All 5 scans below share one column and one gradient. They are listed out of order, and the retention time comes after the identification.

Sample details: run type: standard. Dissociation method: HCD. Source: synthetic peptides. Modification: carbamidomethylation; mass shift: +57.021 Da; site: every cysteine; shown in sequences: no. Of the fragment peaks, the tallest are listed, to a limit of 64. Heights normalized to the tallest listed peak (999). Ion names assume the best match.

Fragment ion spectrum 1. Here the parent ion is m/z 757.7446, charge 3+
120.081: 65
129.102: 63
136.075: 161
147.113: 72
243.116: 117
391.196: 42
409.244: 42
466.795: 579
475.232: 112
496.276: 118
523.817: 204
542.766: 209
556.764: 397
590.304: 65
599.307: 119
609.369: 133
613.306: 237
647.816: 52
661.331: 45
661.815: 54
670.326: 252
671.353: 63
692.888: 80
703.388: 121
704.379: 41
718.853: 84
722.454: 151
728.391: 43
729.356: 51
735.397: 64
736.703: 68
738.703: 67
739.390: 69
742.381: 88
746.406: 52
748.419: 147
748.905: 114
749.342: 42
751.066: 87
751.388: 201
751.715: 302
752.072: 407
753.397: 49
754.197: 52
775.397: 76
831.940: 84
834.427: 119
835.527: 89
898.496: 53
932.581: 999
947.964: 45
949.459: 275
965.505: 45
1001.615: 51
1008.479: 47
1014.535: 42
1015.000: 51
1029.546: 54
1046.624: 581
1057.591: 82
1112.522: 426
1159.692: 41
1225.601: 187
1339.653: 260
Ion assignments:
- 129.102: y1-18
- 136.075: Imm-Y
- 147.113: y1
- 391.196: internal YLN
- 409.244: y3
- 466.795: y8(2+)
- 475.232: b8(2+)
- 496.276: y4
- 523.817: y9(2+)
- 556.764: b9(2+)
- 590.304: b5
- 613.306: b10(2+)
- 661.815: b11-17(2+)
- 670.326: b11(2+)
- 703.388: b6
- 718.853: b12(2+)
- 752.072: p-17(3+)
- 775.397: b13(2+)
- 831.940: b14(2+)
- 834.427: b7
- 835.527: y7
- 932.581: y8
- 949.459: b8
- 1046.624: y9
- 1112.522: b9
- 1225.601: b10
- 1339.653: b11
Leading candidate: AAQRYLMDYLNPLILSYVK
Conf.: secure
Alternative assignments: none found
Retention time: 58.2 min

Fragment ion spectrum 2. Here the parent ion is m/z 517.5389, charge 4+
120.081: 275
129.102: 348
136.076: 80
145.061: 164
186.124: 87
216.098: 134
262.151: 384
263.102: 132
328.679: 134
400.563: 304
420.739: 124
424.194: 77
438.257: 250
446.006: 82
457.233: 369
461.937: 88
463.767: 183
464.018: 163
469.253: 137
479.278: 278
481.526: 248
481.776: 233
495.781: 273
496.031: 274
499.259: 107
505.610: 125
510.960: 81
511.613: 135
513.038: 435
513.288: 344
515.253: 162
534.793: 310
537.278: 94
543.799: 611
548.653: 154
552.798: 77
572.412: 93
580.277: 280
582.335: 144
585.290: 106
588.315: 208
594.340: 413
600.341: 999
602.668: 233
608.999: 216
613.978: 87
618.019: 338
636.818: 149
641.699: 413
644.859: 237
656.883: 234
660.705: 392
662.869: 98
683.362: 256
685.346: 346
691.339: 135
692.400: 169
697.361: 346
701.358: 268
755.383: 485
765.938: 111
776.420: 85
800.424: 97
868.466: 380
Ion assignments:
- 120.081: Imm-F
- 145.061: b2
- 216.098: b3
- 262.151: y2
- 400.563: y10(3+)
- 424.194: b5
- 438.257: y11(3+)
- 461.937: y12(3+)
- 463.767: y16(4+)
- 464.018: y16(4+) 13C
- 469.253: internal AHLF
- 479.278: y8(2+)
- 481.526: y17(4+)
- 481.776: y17(4+) 13C
- 495.781: y18(4+)
- 496.031: y18(4+) 13C
- 510.960: y13(3+)
- 513.038: p-18(4+)
- 513.288: p-18(4+) 13C
- 534.793: y9-18(2+)
- 537.278: b6
- 543.799: y9(2+)
- 548.653: y14(3+)
- 594.340: y15(3+)
- 600.341: y10(2+)
- 602.668: b17(3+)
- 618.019: y16(3+)
- 641.699: y17(3+)
- 656.883: y11(2+)
- 660.705: y18(3+)
- 692.400: y12(2+)
- 701.358: y6
- 755.383: b8
- 765.938: y13(2+)
- 868.466: b9
Leading candidate: SGAAHLFALLEKKPNIDSR
Conf.: secure
Alternative assignments: none found
Retention time: 38.6 min

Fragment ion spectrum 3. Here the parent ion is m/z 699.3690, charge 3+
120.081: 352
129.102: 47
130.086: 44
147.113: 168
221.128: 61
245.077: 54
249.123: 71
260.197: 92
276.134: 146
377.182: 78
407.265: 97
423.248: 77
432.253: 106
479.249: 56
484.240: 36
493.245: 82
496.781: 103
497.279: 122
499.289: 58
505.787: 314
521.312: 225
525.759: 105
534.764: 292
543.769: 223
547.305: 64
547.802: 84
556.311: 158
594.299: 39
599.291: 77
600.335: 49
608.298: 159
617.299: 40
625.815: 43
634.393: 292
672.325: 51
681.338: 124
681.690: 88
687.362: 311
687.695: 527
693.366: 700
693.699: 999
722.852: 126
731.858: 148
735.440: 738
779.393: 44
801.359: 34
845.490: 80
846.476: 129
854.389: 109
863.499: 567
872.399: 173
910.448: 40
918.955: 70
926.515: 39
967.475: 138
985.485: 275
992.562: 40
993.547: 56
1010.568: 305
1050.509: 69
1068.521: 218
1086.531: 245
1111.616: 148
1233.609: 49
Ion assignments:
- 120.081: Imm-F
- 129.102: y1-18
- 130.086: y1-17
- 147.113: y1
- 221.128: internal TF-28
- 245.077: b2
- 249.123: internal TF
- 260.197: y2
- 276.134: internal FQ
- 377.182: internal TFQ
- 407.265: y3
- 423.248: y7-18(2+)
- 432.253: y7(2+)
- 484.240: b9-18(2+)
- 493.245: b9(2+)
- 496.781: y8-18(2+)
- 497.279: y8-17(2+)
- 505.787: y8(2+)
- 521.312: y4
- 534.764: b10-18(2+)
- 543.769: b10(2+)
- 547.305: y9-18(2+)
- 547.802: y9-17(2+)
- 556.311: y9(2+)
- 608.298: b11-18(2+)
- 617.299: b11(2+)
- 634.393: y5
- 672.325: b12-18(2+)
- 681.338: b12(2+)
- 693.366: p-18(3+)
- 693.699: p-17(3+)
- 722.852: b13-18(2+)
- 731.858: b13(2+)
- 735.440: y6
- 779.393: b14-18(2+)
- 801.359: b7
- 845.490: y7-18
- 846.476: y7-17
- 854.389: b8-18
- 863.499: y7
- 872.399: b8
- 910.448: b16-17(2+)
- 918.955: b16(2+)
- 926.515: y16(2+)
- 967.475: b9-18
- 985.485: b9
- 992.562: y8-18
- 993.547: y8-17
- 1010.568: y8
- 1068.521: b10-18
- 1086.531: b10
- 1111.616: y9
- 1233.609: b11
Leading candidate: EDLEKADALTFQTLNFLK
Conf.: secure
Alternative assignments: none found
Retention time: 52.9 min

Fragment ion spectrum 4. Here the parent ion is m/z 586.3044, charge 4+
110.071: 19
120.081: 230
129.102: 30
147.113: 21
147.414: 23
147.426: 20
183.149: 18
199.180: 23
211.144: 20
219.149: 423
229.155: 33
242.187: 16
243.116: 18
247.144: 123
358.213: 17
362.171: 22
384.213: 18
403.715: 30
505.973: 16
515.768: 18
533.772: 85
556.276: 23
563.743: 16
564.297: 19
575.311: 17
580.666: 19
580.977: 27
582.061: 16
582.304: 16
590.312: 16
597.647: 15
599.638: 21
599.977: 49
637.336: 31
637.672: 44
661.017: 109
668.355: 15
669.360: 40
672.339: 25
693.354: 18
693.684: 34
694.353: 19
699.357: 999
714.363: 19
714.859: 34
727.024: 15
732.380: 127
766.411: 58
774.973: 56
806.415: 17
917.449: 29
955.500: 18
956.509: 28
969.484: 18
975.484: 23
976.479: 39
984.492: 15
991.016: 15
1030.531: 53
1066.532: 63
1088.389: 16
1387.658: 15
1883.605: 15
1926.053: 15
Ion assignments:
- 110.071: Imm-H
- 120.081: Imm-F
- 129.102: y1-18
- 147.113: y1
- 183.149: internal LP-28
- 211.144: internal LP
- 219.149: a2
- 247.144: b2
- 358.213: internal FLP
- 362.171: b3
- 403.715: y6(2+)
- 533.772: y8(2+)
- 556.276: y4
- 590.312: y9(2+)
- 599.638: y14(3+)
- 637.336: y15(3+)
- 637.672: y15(3+) 13C
- 661.017: y16(3+)
- 669.360: y5
- 694.353: b17(3+)
- 699.357: y17(3+)
- 732.380: y18(3+)
- 806.415: y6
- 955.500: y15(2+)
- 969.484: y7
- 991.016: y16(2+)
- 1066.532: y8
Leading candidate: FVDALQERGFLPYHIFFDK
Conf.: secure
Alternative assignments: none found
Retention time: 56.7 min

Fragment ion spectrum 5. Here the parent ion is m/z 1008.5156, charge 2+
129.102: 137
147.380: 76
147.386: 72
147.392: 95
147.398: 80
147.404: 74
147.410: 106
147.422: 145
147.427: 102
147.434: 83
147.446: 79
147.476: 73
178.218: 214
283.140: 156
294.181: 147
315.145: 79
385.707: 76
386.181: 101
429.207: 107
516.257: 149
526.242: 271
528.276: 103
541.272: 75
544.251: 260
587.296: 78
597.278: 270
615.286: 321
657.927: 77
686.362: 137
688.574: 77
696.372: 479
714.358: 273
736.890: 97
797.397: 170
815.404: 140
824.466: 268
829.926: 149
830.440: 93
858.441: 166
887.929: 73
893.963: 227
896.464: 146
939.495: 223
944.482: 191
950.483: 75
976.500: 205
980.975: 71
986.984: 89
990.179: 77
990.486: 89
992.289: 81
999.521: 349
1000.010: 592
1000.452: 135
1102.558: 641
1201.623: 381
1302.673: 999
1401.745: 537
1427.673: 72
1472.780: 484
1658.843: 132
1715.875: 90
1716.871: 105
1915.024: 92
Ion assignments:
- 129.102: y1-18
- 283.140: b4-18
- 294.181: y2
- 315.145: internal AGW
- 386.181: internal AGWA
- 516.257: a6
- 526.242: b6-18
- 528.276: y4
- 544.251: b6
- 587.296: a7
- 597.278: b7-18
- 615.286: b7
- 686.362: a8
- 696.372: y6
- 714.358: b8
- 736.890: y13(2+)
- 797.397: b9-18
- 815.404: b9
- 824.466: y7
- 829.926: y14(2+)
- 858.441: y15(2+)
- 893.963: y16(2+)
- 896.464: b10-18
- 939.495: y8
- 944.482: y17(2+)
- 999.521: p-18(2+)
- 1000.010: p-17(2+)
- 1102.558: y9
- 1201.623: y10
- 1302.673: y11
- 1401.745: y12
- 1472.780: y13
- 1658.843: y14
- 1715.875: y15
- 1716.871: y15 13C
Leading candidate: GATAGWAVTVYDKPASFFK
Conf.: secure
Alternative assignments: none found
Retention time: 45.3 min